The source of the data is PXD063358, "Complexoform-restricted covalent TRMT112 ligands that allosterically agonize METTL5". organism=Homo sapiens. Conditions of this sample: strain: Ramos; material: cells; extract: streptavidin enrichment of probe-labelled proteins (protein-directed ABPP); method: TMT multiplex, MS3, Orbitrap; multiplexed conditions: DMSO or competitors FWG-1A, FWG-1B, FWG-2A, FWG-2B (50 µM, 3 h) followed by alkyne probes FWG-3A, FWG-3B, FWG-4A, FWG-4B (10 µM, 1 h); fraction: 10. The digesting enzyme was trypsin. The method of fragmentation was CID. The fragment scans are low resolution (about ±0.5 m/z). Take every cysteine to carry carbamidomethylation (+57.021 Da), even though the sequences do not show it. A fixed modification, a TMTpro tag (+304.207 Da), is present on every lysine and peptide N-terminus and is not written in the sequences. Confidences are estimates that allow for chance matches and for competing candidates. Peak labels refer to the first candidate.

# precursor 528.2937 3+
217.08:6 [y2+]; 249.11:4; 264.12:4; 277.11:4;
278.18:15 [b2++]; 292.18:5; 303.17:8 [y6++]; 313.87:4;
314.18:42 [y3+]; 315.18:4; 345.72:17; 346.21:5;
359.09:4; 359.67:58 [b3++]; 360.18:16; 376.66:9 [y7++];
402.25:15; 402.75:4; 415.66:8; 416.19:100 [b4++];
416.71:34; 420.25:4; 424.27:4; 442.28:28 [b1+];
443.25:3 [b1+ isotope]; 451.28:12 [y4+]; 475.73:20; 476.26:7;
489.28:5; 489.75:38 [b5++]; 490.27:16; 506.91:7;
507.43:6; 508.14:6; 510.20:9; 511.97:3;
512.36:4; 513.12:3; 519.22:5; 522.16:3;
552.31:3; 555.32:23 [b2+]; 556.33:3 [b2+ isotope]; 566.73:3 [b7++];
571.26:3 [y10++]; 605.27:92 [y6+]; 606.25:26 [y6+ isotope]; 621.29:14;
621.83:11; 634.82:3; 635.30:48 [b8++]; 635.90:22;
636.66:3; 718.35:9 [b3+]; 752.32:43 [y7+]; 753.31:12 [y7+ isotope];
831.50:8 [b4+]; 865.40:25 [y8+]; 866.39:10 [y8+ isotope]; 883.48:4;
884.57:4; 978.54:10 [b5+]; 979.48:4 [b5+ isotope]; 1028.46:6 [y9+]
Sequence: HLYLFPGHPPT
Assignment confidence: 99%
Lower-ranked matches: nothing close
Modifications: only the fixed ones; Formula: C71[13C]7H112N16[15N]2O17; Calculated monoisotopic mass: 1581.8628 Da; Error: -2.3 ppm; Taxon: Homo sapiens; Order taken from the database: P6-G7, P10-T11